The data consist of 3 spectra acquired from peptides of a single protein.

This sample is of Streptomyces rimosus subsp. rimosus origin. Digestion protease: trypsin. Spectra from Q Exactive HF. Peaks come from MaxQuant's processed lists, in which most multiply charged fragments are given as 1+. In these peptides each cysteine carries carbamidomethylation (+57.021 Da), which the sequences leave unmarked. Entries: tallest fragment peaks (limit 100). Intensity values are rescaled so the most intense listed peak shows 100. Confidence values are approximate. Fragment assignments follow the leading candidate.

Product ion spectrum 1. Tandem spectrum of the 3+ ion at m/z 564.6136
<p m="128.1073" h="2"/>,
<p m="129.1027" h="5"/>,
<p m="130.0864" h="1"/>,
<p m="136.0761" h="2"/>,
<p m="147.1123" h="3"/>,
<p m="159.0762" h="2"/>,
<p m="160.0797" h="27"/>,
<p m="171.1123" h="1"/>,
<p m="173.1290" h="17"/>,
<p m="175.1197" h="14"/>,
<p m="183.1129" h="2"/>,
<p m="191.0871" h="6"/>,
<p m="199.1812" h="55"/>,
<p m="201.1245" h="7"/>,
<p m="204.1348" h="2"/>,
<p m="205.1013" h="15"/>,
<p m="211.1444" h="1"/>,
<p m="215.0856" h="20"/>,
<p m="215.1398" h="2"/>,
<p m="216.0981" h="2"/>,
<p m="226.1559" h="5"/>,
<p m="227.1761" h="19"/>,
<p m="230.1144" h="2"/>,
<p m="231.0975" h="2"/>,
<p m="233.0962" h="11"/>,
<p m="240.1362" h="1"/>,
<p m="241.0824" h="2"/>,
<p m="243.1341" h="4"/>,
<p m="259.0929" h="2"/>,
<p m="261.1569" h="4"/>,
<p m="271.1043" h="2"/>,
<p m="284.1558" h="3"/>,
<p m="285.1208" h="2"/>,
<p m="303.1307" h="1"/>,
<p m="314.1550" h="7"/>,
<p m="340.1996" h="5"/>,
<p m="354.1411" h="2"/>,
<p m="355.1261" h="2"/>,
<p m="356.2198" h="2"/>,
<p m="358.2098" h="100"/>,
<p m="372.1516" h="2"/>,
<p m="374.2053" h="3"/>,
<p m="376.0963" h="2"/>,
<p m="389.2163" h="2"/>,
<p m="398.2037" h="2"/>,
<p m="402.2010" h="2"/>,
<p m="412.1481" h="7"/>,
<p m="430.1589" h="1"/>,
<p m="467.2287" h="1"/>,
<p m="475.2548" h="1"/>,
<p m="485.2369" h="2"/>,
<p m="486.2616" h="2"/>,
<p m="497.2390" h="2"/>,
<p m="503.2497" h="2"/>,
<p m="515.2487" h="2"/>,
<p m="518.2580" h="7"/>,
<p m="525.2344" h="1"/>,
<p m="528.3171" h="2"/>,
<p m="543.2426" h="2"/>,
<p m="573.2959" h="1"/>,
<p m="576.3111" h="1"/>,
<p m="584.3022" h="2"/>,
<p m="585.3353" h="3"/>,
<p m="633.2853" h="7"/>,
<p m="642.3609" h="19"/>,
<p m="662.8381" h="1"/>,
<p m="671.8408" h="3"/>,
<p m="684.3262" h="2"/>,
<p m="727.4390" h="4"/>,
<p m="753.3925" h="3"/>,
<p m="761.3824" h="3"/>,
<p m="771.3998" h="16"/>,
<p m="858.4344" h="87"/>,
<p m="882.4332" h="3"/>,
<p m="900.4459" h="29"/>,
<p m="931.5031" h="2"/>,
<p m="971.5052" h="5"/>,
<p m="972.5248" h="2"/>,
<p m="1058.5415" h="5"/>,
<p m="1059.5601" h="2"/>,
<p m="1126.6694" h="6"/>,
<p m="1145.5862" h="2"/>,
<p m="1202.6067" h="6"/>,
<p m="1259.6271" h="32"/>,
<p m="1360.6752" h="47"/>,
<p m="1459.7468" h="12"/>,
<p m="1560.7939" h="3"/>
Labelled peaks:
- y1+, 175.12
- y3+, 389.22
- y4+, 518.26
- y5+, 633.29
- y6+, 761.38
- y7+, 858.43
- y8++, 486.26
- y10+, 1145.59
- y10++, 573.30
- y11+, 1202.61
- y12+, 1259.63
- y13+, 1360.68
- y14+, 1459.75
- y15+, 1560.79
- b2+, 233.10
- b11+, 1059.56
- y13-H2O++, 671.84
- b2-H2O+, 215.09
- b3-H2O+, 314.16
- a2+, 205.10
- int. TG, 159.08
- int. TV-CO, 173.13
- int. TV-H2O, 183.11
- int. TV, 201.12
- int. LP, 211.14
- int. TGG, 216.10
- int. PK, 226.16
- int. TGGS, 303.13
- int. PKDEVD, 684.33
Proposed peptide: MTVTGGSSLPKDEVDR, probability 0.99

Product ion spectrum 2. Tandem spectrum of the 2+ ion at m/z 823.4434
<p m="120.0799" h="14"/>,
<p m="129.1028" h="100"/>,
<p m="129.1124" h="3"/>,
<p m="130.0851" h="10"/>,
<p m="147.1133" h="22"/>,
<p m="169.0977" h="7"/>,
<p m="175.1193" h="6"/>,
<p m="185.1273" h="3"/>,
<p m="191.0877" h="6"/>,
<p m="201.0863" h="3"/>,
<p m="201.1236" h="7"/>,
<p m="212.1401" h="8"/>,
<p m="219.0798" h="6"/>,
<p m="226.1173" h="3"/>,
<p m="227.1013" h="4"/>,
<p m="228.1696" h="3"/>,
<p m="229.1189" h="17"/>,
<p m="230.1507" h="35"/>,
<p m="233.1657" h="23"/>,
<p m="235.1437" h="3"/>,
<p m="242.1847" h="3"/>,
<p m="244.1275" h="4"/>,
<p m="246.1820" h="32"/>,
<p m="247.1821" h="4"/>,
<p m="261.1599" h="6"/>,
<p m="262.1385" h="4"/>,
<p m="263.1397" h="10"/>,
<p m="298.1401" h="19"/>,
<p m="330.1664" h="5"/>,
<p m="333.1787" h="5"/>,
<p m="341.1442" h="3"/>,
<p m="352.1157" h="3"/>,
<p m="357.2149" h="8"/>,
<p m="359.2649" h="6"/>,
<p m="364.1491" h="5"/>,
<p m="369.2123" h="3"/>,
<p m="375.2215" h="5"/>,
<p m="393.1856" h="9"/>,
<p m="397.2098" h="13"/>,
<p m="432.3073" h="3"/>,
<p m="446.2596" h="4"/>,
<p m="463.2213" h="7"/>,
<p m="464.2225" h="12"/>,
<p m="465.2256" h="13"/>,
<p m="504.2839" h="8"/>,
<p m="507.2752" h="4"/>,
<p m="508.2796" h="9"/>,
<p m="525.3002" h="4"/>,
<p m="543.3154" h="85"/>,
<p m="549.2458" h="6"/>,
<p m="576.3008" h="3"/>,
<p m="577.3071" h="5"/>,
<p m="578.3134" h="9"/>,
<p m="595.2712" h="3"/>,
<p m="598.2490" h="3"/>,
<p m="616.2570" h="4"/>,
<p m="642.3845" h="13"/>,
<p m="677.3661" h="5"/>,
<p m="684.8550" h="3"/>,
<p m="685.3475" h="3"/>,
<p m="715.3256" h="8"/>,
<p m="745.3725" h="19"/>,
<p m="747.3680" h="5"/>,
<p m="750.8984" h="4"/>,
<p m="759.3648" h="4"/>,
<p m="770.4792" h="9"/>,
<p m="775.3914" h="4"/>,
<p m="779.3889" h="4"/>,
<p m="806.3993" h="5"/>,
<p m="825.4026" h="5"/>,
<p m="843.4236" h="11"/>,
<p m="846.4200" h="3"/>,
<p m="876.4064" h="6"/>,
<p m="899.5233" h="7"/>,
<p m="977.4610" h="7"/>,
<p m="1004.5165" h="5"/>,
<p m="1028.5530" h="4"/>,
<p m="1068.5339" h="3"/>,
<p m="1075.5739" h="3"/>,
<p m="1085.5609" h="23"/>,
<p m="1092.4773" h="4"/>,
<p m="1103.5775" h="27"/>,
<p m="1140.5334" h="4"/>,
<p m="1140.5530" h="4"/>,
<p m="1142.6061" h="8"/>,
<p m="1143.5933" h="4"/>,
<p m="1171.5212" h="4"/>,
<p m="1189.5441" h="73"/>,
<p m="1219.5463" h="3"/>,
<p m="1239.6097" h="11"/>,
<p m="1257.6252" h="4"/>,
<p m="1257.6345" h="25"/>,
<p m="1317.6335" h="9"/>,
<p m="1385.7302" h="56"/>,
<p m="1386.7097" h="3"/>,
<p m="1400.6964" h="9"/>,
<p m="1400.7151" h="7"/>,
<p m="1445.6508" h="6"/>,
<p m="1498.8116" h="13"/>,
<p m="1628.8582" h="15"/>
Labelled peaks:
- y1+, 147.11
- y2+, 246.18
- y3+, 375.22
- y4+, 446.26
- y5+, 543.32
- y6+, 642.38
- y7+, 770.48
- y8+, 899.52
- y9+, 1028.55
- y10+, 1142.61
- y11+, 1257.63
- y12+, 1385.73
- y13+, 1498.81
- b2+, 261.16
- b4+, 504.28
- b6+, 747.37
- b7+, 876.41
- b8+, 1004.52
- b9+, 1103.58
- b12+, 1400.70
- y1-H2O+, 129.10
- y1-NH3+, 130.09
- y2-H2O+, 228.17
- y3-H2O+, 357.21
- y5-H2O+, 525.30
- y12-NH3++, 684.86
- b9-H2O+, 1085.56
- a2+, 233.17
- a9+, 1075.57
- int. PA, 169.10
- int. AE, 201.09
- int. EV-CO, 201.12
- int. EV, 229.12
- int. LK, 242.18
- int. KD, 244.13
- int. PAE, 298.14
- int. VPAE, 397.21
- immonium F, 120.08
Proposed peptide: FLKDNEEKVPAEVK, probability 0.99

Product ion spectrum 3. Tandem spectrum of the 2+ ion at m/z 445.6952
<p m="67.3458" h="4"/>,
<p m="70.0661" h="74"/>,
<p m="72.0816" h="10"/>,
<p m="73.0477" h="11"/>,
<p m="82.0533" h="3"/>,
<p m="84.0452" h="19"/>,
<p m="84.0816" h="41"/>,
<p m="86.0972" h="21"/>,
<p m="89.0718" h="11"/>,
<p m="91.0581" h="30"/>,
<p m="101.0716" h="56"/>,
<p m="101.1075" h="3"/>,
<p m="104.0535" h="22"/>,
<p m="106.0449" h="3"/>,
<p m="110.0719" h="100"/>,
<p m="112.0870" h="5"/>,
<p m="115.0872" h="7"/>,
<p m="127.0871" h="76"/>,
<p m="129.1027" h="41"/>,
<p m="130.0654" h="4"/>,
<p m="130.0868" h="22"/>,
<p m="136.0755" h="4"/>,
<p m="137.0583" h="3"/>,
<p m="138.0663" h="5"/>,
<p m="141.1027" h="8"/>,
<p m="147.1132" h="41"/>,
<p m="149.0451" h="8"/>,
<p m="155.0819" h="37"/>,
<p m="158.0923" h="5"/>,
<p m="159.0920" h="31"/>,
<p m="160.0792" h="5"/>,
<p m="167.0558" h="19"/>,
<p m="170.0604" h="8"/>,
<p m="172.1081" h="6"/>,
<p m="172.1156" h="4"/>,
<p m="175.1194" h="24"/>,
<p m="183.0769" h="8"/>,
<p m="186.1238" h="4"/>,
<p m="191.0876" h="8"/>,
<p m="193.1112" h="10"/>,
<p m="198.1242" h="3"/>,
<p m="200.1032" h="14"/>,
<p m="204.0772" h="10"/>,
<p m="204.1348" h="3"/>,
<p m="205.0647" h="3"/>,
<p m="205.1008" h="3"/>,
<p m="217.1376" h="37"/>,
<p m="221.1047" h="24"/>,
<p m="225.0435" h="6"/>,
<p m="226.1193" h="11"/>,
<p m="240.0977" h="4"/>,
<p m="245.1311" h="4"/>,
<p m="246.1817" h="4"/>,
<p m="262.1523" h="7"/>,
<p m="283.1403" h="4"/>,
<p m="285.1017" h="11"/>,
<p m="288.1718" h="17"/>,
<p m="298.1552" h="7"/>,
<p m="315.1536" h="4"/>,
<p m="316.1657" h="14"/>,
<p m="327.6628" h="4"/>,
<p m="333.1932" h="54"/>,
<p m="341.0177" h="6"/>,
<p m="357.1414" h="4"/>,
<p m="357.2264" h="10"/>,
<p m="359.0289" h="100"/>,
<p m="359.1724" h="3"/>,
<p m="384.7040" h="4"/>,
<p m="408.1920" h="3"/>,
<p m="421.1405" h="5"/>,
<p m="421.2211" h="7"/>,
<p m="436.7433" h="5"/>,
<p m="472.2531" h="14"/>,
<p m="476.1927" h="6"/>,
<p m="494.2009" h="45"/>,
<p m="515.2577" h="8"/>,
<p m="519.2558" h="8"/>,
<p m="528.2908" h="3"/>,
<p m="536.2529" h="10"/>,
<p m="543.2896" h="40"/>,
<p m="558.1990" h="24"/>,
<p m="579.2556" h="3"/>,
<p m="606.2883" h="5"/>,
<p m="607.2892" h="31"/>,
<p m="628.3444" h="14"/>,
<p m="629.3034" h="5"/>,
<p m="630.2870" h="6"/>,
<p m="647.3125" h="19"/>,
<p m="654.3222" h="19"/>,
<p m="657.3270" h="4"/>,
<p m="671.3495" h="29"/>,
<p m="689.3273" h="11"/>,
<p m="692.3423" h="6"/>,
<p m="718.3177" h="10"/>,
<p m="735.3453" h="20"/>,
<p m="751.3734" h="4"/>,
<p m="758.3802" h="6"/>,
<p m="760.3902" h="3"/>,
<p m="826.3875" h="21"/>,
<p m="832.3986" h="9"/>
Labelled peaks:
- y1+, 147.11
- y2+, 333.19
- y5+, 606.29
- b2+, 285.10
- b5+, 558.20
- y1-H2O+, 129.10
- y1-NH3+, 130.09
- y2-NH3+, 316.17
- y6-CH4SO+, 689.33
- b2-CH4SO+, 221.10
- b5-CH4SO+, 494.20
- int. M(+15.99)GTD, 421.14
- immonium K-NH3, 84.08
- immonium K, 101.11
- immonium M, 104.05
- immonium H, 110.07
- immonium W, 159.09
Proposed peptide: HM(+15.99)GTDWK, probability 0.90

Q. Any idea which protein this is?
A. Chaperone protein DnaK (dnaK1, A0ABY3Z805).

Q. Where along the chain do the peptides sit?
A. HMGTDWK (72-78), MTVTGGSSLPKDEVDR (470-485), FLKDNEEKVPAEVK (520-533).

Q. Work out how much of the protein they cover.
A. Covered: 37 of 620 residues = 6%.